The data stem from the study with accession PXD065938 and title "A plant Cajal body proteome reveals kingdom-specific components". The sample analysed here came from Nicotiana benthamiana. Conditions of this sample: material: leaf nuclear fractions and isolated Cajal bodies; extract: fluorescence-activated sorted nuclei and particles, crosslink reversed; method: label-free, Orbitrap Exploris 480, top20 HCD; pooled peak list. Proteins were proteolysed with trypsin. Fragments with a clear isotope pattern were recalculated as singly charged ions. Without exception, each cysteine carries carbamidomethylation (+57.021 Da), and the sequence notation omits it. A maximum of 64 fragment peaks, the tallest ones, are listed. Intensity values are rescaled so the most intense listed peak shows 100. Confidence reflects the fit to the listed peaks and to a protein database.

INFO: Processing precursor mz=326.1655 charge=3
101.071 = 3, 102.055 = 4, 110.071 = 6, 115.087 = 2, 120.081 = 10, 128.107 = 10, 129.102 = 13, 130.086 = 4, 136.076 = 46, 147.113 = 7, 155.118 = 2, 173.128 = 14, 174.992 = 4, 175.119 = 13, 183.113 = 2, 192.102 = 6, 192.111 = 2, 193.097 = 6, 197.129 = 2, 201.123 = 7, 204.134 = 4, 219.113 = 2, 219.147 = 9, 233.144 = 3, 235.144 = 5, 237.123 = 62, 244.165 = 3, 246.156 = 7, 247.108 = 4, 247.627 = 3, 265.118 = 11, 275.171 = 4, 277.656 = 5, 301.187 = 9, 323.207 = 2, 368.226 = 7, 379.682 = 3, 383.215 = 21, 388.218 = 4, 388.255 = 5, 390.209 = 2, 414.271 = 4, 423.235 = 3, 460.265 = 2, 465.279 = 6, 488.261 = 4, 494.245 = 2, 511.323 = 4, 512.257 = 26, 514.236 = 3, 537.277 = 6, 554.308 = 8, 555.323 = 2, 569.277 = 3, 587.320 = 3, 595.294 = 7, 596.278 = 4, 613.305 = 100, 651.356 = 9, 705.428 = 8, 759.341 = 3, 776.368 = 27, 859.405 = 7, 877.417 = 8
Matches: {"VTYTEHAR": 0.99}
Modifications: none
Molecular formula: C42H65N13O14
Monoisotopic mass: 975.4774 Da
Error: -2.8 ppm
Termini: one end was not made by the enzyme
Residues the ladder does not order: none
Marked peaks: 613.305: y5 | 237.123: internal TY-CO | 136.076: imm(Y) | 776.368: y6 | 512.257: y4 | 383.215: y3 | 173.128: a2 | 175.119: y1 | 265.118: internal TY | 877.417: y7 | 595.294: y5-H2O | 859.405: y7-H2O | 246.156: y2 | 201.123: b2 | 110.071: imm(H) | 247.108: internal TY-H2O | 102.055: imm(E) | 596.278: y5-NH3 | 379.682: y6-H2O²⁺ | 759.341: y6-NH3 | 247.627: y4-H2O²⁺ | 192.111: y3²⁺ | 494.245: y4-H2O | 183.113: b2-H2O